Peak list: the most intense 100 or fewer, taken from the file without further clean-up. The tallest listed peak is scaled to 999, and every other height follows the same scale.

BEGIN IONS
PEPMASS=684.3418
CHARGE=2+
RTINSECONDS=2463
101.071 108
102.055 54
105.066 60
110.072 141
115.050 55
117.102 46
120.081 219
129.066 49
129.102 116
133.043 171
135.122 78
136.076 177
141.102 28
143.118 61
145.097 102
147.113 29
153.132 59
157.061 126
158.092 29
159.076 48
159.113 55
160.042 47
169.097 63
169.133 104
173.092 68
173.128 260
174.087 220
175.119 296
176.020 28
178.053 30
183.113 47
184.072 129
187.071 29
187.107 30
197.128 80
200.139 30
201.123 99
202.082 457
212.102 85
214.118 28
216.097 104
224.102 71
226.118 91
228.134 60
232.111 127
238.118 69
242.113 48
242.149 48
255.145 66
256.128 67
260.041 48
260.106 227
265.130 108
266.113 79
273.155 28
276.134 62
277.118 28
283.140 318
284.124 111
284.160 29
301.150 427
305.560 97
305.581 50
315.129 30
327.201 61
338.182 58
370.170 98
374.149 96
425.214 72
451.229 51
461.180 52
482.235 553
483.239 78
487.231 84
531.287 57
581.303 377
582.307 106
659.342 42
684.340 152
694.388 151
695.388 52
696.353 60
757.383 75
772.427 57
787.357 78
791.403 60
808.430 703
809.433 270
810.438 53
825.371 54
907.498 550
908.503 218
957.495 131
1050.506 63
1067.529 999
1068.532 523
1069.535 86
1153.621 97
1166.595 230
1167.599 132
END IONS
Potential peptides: {"NSVC(+57.02)VNLVGSYR": "99%"}
Modifications: carbamidomethylation on C4 | Molecular formula: C57H94N18O19S | Mass error: +2.0 ppm | Explained intensity: 68% | Backbone bonds with an ion: 10 of 11 | Stretches of unproven order: N1-S2
Annotation: 1067.529 [y9], 808.430 [y7], 482.235 [y4], 907.498 [y8], 1068.532 [y9 13C], 202.082 [b2], 301.150 [b3], 581.303 [y5], 283.140 [b3-H2O], 175.119 [y1], 809.433 [y7 13C], 1166.595 [y10], 260.106 [int. VC(+57.02)], 174.087 [a2], 908.503 [y8 13C], 136.076 [immonium Y], 133.043 [immonium C(cam)], 684.340 [precursor++], 694.388 [y6], 1167.599 [y10 13C], 184.072 [b2-H2O], 232.111 [int. VC(+57.02)-CO], 284.124 [b3-NH3], 582.307 [y5 13C], 374.149 [int. C(+57.02)VN], 1069.535 [y9 13C2], 487.231 [int. C(+57.02)VNL], 483.239 [y4 13C], 425.214 [y3], 169.097 [int. SV-H2O], 1050.506 [y9-NH3], 327.201 [int. VNL], 791.403 [y7-NH3], 228.134 [int. NL], 338.182 [y2], 159.113 [int. SV-CO], 810.438 [y7 13C2], 695.388 [y6 13C], 461.180 [b4], 200.139 [int. NL-CO], 187.107 [int. SV], 158.092 [y1-NH3], 214.118 [int. VN], 273.155 [a3]

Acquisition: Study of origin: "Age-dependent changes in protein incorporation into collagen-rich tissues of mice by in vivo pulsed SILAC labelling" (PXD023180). Sample: Mus musculus. Sample conditions: treatment: pulsed SILAC heavy lysine diet. Proteins were subjected to digestion with trypsin. Fragmentation by HCD.